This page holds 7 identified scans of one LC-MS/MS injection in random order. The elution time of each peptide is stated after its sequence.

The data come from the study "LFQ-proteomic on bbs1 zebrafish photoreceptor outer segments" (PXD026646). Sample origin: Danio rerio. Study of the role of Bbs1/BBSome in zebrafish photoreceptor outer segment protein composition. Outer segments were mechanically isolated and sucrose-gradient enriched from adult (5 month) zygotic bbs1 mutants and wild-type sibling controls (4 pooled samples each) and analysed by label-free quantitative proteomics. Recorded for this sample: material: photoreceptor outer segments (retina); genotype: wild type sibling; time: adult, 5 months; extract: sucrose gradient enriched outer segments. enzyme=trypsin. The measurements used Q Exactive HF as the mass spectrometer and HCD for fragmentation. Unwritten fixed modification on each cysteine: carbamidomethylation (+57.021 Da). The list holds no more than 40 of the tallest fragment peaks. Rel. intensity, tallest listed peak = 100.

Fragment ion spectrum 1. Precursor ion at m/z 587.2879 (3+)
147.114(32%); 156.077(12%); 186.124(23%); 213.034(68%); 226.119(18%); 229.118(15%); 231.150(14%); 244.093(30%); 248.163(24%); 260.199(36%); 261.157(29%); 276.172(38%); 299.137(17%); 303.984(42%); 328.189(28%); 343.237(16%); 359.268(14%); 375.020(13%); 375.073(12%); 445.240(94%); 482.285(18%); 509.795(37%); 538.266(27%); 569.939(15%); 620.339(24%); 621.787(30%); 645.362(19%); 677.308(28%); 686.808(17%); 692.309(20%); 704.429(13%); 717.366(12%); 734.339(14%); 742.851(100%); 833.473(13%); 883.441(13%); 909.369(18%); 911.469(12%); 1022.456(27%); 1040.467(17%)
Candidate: FKLESEDHESIPSNK [0.99]
Ion assignments:
  147.114 y1+
  186.124 b3-H2O++
  261.157 y2+
  276.172 b2+
  299.137 int(PSN)
  445.240 y4+
  538.266 y14+++
  621.787 y11++
  645.362 y6+
  677.308 y12-H2O++
  734.339 y13-NH3++
  742.851 y13++
  911.469 y8+
RT (min): 33.9

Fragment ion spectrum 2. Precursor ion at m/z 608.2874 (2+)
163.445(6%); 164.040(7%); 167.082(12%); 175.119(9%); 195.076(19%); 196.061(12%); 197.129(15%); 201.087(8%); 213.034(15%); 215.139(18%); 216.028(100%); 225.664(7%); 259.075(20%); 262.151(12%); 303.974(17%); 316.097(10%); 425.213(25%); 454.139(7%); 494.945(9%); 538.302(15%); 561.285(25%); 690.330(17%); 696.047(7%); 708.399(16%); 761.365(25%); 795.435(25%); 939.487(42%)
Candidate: EM[Oxidation]GSSVALYSR [0.99]
Ion assignments:
  175.119 y1+
  259.075 b2-H2O+
  262.151 y2+
  316.097 b3-H2O+
  425.213 y3+
  538.302 y4+
  708.399 y6+
  795.435 y7+
  939.487 y9+
RT (min): 32.5

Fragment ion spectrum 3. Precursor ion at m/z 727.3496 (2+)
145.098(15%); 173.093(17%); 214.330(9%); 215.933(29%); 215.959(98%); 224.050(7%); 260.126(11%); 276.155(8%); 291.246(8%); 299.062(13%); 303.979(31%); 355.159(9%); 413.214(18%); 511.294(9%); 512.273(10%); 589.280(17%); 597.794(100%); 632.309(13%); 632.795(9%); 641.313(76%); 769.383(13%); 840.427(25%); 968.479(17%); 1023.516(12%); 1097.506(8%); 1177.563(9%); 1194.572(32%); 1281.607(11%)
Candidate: TASPEQAQEVHEK [0.99]
Ion assignments:
  145.098 a2+
  173.093 b2+
  260.126 b3+
  276.155 y2+
  355.159 int(PEQ)
  413.214 y3+
  512.273 y4+
  589.280 y10-NH3++
  597.794 y10++
  632.309 y11-H2O++
  632.795 y11-NH3++
  641.313 y5+
  769.383 y6+
  840.427 y7+
  968.479 y8+
  1097.506 y9+
  1177.563 y10-NH3+
  1194.572 y10+
  1281.607 y11+
RT (min): 17.4

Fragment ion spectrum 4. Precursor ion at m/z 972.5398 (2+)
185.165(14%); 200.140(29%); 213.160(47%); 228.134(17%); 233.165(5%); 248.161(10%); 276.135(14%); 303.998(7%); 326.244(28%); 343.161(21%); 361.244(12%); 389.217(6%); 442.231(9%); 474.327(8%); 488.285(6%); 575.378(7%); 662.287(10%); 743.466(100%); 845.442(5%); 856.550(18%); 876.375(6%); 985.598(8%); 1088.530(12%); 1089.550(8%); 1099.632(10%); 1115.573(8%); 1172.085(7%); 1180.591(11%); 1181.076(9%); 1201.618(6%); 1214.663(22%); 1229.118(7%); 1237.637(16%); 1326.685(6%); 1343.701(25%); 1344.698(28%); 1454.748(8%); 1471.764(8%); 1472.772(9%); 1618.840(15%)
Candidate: VLIFQEDNEIPATLLTK [0.99]
Ion assignments:
  185.165 a2+
  213.160 b2+
  248.161 y2+
  276.135 int(FQ)
  326.244 b3+
  361.244 y3+
  389.217 int(IFQ)
  474.327 y4+
  575.378 y5+
  743.466 y7+
  845.442 b7+
  856.550 y8+
  985.598 y9+
  1088.530 b9+
  1099.632 y10+
  1201.618 b10+
  1214.663 y11+
  1326.685 y12-NH3+
  1343.701 y12+
  1344.698 y12+ 13C
  1454.748 y13-NH3+
  1471.764 y13+
  1472.772 y13+ 13C
  1618.840 y14+
RT (min): 98.0

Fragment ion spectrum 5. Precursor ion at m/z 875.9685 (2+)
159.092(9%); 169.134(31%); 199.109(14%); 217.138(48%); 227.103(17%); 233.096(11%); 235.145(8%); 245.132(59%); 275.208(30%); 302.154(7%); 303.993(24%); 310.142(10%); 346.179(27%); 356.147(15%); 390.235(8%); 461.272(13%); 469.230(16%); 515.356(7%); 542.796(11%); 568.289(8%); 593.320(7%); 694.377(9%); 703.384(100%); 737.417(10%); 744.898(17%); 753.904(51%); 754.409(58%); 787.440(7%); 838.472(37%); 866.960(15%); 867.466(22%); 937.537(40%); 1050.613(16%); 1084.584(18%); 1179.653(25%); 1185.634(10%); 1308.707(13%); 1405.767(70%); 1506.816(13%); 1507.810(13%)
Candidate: LMTPEEIVTYIADKK [0.99]
Ion assignments:
  199.109 int(TP)
  217.138 a2+
  227.103 int(PE)
  233.096 int(MT)
  245.132 b2+
  275.208 y2+
  346.179 b3+
  356.147 int(PEE)
  390.235 y3+
  461.272 y4+
  469.230 int(PEEI)
  694.377 y12-H2O++
  703.384 y12++
  737.417 y6+
  744.898 y13-H2O++
  753.904 y13++
  754.409 y13++ 13C
  838.472 y7+
  866.960 p-H2O++
  867.466 p-NH3++
  937.537 y8+
  1050.613 y9+
  1179.653 y10+
  1308.707 y11+
  1405.767 y12+
  1506.816 y13+
  1507.810 y13+ 13C
RT (min): 98.7

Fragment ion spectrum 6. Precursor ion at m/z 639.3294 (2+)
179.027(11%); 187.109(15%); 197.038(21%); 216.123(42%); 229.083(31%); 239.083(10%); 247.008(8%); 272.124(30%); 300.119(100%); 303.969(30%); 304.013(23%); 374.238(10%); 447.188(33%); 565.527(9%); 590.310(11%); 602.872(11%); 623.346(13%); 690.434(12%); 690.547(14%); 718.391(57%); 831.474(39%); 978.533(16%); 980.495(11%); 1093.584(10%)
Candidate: [Acetyl]-ADAFIGTWNLK [0.99]
Ion assignments:
  229.083 b2+
  272.124 a3+
  300.119 b3+
  374.238 y3+
  447.188 b4+
  718.391 y6+
  831.474 y7+
  978.533 y8+
RT (min): 98.8

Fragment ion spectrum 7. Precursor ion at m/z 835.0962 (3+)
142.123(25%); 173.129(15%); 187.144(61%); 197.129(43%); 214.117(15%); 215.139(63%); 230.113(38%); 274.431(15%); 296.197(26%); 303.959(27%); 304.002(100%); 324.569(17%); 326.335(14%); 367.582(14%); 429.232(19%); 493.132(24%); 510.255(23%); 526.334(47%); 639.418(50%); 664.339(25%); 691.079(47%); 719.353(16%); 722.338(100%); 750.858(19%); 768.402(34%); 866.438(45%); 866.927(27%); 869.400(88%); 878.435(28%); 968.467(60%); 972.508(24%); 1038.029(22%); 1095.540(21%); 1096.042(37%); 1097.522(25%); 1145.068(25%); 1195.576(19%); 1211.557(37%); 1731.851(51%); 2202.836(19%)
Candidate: ITVDTNKPPVNLNEVFPDFSEK [0.99]
Ion assignments:
  187.144 a2+
  197.129 b2-H2O+
  214.117 int(VN)
  215.139 b2+
  296.197 b3-H2O+
  429.232 b4+
  510.255 y4+
  722.338 y6+
  768.402 b14++
  866.438 y15++
  869.400 y7+
  968.467 y8+
  1038.029 y18++
  1095.540 y19++
  1096.042 y19++ 13C
  1097.522 y9+
  1145.068 y20++
  1195.576 y21++
  1211.557 y10+
  1731.851 y15+
RT (min): 92.7